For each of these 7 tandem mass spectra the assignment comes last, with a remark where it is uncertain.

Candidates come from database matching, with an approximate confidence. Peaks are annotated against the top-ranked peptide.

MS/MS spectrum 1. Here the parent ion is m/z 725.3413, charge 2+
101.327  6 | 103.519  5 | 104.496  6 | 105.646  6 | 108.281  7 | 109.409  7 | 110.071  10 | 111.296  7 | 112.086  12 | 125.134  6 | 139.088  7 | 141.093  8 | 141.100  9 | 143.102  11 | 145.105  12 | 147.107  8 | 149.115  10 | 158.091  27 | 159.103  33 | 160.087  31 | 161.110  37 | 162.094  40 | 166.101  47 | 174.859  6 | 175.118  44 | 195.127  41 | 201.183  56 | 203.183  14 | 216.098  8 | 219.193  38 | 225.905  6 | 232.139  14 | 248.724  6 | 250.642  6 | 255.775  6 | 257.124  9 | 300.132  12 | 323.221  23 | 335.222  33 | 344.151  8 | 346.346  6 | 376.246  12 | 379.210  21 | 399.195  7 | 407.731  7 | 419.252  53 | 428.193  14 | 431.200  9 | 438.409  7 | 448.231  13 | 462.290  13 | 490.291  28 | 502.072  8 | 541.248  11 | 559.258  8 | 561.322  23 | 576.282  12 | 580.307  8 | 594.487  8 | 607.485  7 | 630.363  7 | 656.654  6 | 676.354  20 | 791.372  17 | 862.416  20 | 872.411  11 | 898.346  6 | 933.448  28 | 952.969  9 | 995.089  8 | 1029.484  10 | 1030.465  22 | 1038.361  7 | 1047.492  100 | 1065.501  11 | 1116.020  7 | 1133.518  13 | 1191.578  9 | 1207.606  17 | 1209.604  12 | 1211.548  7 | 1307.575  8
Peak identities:
  175.118 y1
  232.139 y2
  379.210 y3
  419.252 b1
  490.291 b2
  561.322 b3
  158.091 y1-NH3
  448.231 y4-H3PO4
  576.282 y5-H3PO4
  791.372 y7-H3PO4
  862.416 y8-H3PO4
  933.448 y9-H3PO4
  462.290 a2
  676.354 parent-H3PO4++
  112.086 immonium R-NH3
Ranked matches:
  [+304.2054]-NAASQQS[+79.9663]FGR (fairly high, 95%)
PTMs: an iTRAQ 8-plex tag on the N-terminus and phosphorylation on S7 | Chemical formula: C50[13C]7H93N19[15N]O22P | Order not shown by the fragments: S4-S7

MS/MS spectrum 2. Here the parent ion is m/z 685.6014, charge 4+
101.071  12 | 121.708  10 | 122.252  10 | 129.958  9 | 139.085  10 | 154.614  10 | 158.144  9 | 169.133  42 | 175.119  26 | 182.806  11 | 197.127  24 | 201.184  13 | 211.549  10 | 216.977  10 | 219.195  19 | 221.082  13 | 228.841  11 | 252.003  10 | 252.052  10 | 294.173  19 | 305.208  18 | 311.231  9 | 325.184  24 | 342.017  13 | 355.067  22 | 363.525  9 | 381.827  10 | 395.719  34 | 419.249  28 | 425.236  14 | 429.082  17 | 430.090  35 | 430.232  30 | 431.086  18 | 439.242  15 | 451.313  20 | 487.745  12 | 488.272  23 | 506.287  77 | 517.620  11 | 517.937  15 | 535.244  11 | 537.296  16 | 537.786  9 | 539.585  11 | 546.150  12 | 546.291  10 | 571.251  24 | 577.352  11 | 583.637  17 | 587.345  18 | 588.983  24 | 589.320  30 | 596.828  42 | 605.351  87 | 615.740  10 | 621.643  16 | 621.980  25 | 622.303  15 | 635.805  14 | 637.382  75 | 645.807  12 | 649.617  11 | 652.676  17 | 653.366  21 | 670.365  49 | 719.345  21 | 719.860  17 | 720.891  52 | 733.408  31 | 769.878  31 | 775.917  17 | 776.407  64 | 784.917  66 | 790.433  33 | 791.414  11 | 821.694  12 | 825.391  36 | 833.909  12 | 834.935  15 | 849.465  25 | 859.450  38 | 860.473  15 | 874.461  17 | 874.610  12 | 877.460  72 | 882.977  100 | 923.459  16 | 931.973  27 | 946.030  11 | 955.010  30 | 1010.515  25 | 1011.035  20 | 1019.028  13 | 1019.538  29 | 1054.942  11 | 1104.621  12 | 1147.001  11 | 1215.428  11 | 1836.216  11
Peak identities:
  175.119 y1
  645.807 y8++
  719.345 y9++
  769.878 y10++
  833.909 y11++
  931.973 y13++
  621.643 y13+++
  419.249 b1
  506.287 b2
  605.351 b3
  733.408 b4
  790.433 b5
  877.460 b6
  596.828 y8-H3PO4++
  670.365 y9-H3PO4++
  720.891 y10-H3PO4++
  784.917 y11-H3PO4++
  825.391 y11-NH3++
  882.977 y13-H3PO4++
  923.459 y13-NH3++
  955.010 y15-H3PO4++
  1019.028 y16-H3PO4++
  488.272 b2-H2O
  587.345 b3-H2O
  859.450 b6-H2O
  577.352 a3
  849.465 a6
  169.133 int(PV-CO)
  197.127 int(PV)
  325.184 int(PVQ)
  101.071 immonium Q
  305.208 cleaved tag
  621.980 y13+++ iso1
  1019.538 y16-H3PO4++ iso1
Ranked matches:
  [+304.2054]-NSVQGSPVQTFTQEGS[+79.9663]TK[+304.2054]R (medium, 65%)
  [+304.2054]-NSVQGSPVQTFT[+79.9663]QEGSTK[+304.2054]R (very low, 20%)
  [+304.2054]-NSVQGSPVQTFTQEGST[+79.9663]K[+304.2054]R (very low, 15%)
Positional isomers that this scan does not fully resolve.

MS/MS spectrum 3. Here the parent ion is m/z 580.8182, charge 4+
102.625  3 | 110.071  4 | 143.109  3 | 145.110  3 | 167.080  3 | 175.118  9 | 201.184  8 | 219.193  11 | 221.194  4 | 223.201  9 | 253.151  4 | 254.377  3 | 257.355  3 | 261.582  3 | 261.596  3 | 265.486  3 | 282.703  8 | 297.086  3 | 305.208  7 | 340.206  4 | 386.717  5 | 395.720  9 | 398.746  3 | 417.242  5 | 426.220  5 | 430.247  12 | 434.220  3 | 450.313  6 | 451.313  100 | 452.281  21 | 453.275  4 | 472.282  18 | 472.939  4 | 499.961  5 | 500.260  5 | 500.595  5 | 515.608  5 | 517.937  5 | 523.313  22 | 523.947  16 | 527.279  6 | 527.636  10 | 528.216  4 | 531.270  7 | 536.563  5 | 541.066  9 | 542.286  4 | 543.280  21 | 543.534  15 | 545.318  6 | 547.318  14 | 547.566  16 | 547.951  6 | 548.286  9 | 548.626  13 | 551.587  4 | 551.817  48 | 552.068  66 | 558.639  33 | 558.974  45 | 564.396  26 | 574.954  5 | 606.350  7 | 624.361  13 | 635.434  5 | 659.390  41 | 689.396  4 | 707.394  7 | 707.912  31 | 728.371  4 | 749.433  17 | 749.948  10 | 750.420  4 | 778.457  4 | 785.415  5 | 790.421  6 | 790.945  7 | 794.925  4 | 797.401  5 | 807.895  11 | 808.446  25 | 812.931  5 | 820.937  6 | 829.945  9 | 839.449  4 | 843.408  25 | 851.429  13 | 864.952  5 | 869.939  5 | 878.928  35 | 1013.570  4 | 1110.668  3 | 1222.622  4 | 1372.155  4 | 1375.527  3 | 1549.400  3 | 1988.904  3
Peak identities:
  451.313 y1
  564.396 y2
  282.703 y2++
  635.434 y3
  659.390 y9++
  707.912 y10++
  472.282 y10+++
  452.281 b1
  523.313 b2
  624.361 b3
  807.895 b11++
  843.408 b12++
  878.928 b13++
  551.817 y7-NH3++
  749.433 y11-H3PO4++
  606.350 b3-H2O
  707.394 b4-H2O
  808.446 b5-H3PO4
  829.945 b13-H3PO4++
  869.939 b13-H2O++
  305.208 cleaved tag
Ranked matches:
  [+304.2054]-FATTT[+79.9663]PPTRQEAAIK[+304.2054] (fairly high, 95%)
PTMs: an iTRAQ 8-plex tag on the N-terminus, phosphorylation on T5 and an iTRAQ 8-plex tag on K15 | Chemical formula: C86[13C]14H167N26[15N]2O32P | Order not shown by the fragments: T4-T5, P7-E11

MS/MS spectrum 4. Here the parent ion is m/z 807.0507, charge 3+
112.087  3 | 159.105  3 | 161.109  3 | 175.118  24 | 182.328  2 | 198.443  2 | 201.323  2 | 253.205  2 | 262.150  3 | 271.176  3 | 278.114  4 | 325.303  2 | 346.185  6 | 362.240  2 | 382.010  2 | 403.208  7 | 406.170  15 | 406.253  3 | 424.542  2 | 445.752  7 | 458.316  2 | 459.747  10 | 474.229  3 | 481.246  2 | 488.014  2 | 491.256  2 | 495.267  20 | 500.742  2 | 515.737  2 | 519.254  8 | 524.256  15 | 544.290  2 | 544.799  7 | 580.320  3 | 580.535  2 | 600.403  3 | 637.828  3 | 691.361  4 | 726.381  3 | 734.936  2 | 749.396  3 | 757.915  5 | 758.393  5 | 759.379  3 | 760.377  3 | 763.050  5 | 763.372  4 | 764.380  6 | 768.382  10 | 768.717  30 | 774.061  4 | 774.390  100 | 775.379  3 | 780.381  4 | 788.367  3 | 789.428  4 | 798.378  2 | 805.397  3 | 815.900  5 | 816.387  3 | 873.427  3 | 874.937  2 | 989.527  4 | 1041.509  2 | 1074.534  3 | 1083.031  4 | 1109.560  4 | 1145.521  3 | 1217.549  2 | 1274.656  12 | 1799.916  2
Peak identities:
  175.118 y1
  691.361 b3
  346.185 b3++
  805.397 b4
  403.208 b4++
  459.747 b5++
  989.527 b6
  495.267 b6++
  544.799 b7++
  580.320 b8++
  1274.656 b9
  637.828 b9++
  815.900 b12++
  524.256 y9-H3PO4++
  788.367 b4-NH3
  774.390 parent-H3PO4+++
  406.170 int(NSFG)
  112.087 immonium R-NH3
Ranked matches:
  [+304.2054]-RDDNIAVADNQNSFGS[+79.9663]RR (medium, 65%)
  [+304.2054]-RDDNIAVADNQNS[+79.9663]FGSRR (very low, 35%)
Positional isomers that this scan does not fully resolve.

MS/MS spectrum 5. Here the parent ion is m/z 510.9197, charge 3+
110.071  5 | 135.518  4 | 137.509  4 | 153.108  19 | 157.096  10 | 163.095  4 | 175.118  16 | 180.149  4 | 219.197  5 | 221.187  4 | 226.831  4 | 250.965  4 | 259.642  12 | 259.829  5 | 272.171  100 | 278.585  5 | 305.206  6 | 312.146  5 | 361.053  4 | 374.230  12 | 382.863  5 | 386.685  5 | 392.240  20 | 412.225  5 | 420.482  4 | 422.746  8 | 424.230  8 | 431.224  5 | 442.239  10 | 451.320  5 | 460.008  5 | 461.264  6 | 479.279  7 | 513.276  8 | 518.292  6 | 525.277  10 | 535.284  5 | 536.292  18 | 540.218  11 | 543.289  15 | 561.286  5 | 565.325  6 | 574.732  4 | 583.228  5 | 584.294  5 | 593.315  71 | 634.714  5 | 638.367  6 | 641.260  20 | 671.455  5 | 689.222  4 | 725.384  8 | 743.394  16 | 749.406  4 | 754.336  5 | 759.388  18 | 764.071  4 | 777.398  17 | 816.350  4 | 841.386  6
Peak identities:
  175.118 y1
  272.171 y2
  540.218 y4
  641.260 y5
  754.336 y6
  841.386 y7
  392.240 b1
  479.279 b2
  536.292 b3
  593.315 b4
  777.398 b6
  442.239 y4-H3PO4
  543.289 y5-H3PO4
  743.394 y7-H3PO4
  461.264 b2-H2O
  518.292 b3-H2O
  759.388 b6-H2O
  749.406 a6
Ranked matches:
  [+304.2054]-SSGGPSLTST[+79.9663]PR (fairly high, 85%)
  [+304.2054]-SSGGPSLTS[+79.9663]TPR (very low, 10%)
Positional isomers that this scan does not fully resolve.
PTMs: an iTRAQ 8-plex tag on the N-terminus and phosphorylation on T10 | Chemical formula: C53[13C]7H104N18[15N]O25P | Order not shown by the fragments: S9-T10

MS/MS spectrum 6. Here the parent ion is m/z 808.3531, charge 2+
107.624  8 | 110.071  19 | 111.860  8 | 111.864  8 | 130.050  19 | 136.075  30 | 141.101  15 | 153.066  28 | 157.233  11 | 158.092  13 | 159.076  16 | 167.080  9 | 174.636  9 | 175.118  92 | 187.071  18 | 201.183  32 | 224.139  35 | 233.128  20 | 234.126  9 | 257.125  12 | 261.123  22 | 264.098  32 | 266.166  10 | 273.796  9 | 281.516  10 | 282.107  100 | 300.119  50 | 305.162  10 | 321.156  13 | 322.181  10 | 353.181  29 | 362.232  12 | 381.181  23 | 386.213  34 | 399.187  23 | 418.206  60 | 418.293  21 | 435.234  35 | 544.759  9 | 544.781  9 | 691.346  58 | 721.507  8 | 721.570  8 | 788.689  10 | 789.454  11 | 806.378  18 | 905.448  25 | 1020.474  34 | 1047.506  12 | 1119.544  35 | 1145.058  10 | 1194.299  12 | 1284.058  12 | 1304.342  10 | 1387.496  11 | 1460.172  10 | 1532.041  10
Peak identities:
  175.118 y1
  435.234 y3
  691.346 y6
  806.378 y7
  905.448 y8
  1020.474 y9
  1119.544 y10
  130.050 b1
  158.092 y1-NH3
  321.156 y2-NH3
  418.206 y3-NH3
  300.119 b3-H3PO4
  399.187 b4-H3PO4
  159.076 int(DA-CO)
  187.071 int(DA)
  233.128 int(PY-CO)
  257.125 int(AAN)
  261.123 int(PY)
  136.075 immonium Y
Ranked matches:
  [+42.0106]-STS[+79.9663]VVDVDAANPYR (low, 50%)
  [+42.0106]-S[+79.9663]TSVVDVDAANPYR (very low, 30%)
  [+42.0106]-ST[+79.9663]SVVDVDAANPYR (very low, 20%)
Positional isomers that this scan does not fully resolve.

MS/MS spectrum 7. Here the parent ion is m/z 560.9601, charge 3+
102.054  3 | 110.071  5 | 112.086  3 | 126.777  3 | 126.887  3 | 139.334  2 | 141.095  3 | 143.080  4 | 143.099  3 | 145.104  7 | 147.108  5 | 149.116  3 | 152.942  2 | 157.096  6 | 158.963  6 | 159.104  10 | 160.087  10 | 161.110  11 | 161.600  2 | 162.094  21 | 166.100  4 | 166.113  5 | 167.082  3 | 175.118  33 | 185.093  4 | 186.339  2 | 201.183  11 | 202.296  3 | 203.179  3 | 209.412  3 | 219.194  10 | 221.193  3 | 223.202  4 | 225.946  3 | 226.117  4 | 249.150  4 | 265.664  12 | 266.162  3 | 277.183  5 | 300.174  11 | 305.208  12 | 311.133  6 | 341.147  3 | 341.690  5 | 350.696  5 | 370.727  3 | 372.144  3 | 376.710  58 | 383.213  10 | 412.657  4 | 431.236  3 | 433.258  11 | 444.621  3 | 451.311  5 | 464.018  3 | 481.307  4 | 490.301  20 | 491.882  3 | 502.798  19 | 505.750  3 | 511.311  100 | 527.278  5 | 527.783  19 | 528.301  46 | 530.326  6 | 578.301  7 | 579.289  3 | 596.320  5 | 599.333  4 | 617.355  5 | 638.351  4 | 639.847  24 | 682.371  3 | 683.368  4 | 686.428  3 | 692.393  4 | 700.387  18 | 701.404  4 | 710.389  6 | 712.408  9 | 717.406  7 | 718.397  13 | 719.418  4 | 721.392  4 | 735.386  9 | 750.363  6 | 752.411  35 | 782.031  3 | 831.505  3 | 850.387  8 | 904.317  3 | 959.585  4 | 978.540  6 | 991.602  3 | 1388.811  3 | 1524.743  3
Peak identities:
  175.118 y1
  166.113 y2++
  850.387 y7
  530.326 b2
  617.355 b3
  718.397 b4
  249.150 y4-H3PO4++
  752.411 y7-H3PO4
  376.710 y7-H3PO4++
  433.258 y8-H3PO4++
  700.387 b4-H2O
  528.301 parent-H3PO4+++
  112.086 immonium R-NH3
Ranked matches:
  [+304.2054]-PQSTIPSAPS[+79.9663]RR (fairly high, 95%)
  [+304.2054]-PQSTIPS[+79.9663]APSRR (very low, 5%)
Positional isomers that this scan does not fully resolve.
PTMs: an iTRAQ 8-plex tag on the N-terminus and phosphorylation on S10 | Chemical formula: C61[13C]7H118N22[15N]O24P | Order not shown by the fragments: P1-Q2, P6-S10

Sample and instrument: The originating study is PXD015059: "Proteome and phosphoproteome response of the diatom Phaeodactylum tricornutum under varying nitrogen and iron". Origin (species): Phaeodactylum tricornutum. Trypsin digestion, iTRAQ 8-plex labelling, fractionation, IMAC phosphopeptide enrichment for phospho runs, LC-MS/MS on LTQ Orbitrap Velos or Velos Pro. Digestion protease: trypsin. Measured on LTQ Orbitrap Velos.